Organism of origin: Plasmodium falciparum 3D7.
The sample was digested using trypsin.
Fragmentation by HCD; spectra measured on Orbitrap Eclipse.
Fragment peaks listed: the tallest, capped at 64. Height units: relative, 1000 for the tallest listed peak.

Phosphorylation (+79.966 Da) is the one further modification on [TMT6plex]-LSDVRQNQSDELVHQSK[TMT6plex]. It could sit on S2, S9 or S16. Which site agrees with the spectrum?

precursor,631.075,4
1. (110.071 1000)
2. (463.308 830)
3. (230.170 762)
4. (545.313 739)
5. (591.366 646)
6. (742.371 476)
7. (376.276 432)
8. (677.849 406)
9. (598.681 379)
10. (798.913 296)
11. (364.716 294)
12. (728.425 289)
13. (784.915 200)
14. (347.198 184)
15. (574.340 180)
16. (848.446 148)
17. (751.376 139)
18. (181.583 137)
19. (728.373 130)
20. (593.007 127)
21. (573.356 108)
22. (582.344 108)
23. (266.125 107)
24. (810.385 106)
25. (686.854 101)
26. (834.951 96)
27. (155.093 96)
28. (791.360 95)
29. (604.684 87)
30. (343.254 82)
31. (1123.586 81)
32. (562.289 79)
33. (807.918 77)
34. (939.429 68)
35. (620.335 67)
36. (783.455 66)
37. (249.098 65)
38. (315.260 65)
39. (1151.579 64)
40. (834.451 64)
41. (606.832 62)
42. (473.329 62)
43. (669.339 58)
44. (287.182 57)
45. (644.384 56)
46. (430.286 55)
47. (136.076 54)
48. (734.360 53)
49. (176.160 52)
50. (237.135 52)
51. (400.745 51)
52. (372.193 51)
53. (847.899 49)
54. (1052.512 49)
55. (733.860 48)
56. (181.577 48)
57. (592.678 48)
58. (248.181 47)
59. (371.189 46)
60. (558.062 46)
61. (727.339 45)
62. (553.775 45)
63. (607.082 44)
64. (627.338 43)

It sits on S9: [TMT6plex]-LSDVRQNQS[Phospho]DELVHQSK[TMT6plex]. Putting the modification on S9 matches b2 at 430.286, b3 at 545.313 and b4 at 644.384; putting it on S2 does not. Placement on S9 fits y4^2 at 364.716, y2 at 463.308 and y3 at 591.366; placement on S16 does not.

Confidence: 99%
Peak identities:
imm(H)	110.071
y2	463.308
intact tag	230.170
b3	545.313
y3	591.366
b11-H3PO4^2	742.371
y1	376.276
b10-H3PO4^2	677.849
b12-H3PO4^2	798.913
y4^2	364.716
y4	728.425
y3-NH3	574.340
b13-H3PO4^2	848.446
y3-H2O	573.356
internal HQ	266.125
b11^2	791.360
b1	343.254
b9-H3PO4^2	620.335
b5-NH3	783.455
a1	315.260
y3-H2O^2	287.182
b4	644.384
b2	430.286
internal VH	237.135
b5^2	400.745
b12^2	847.899
y9-H3PO4^2	627.338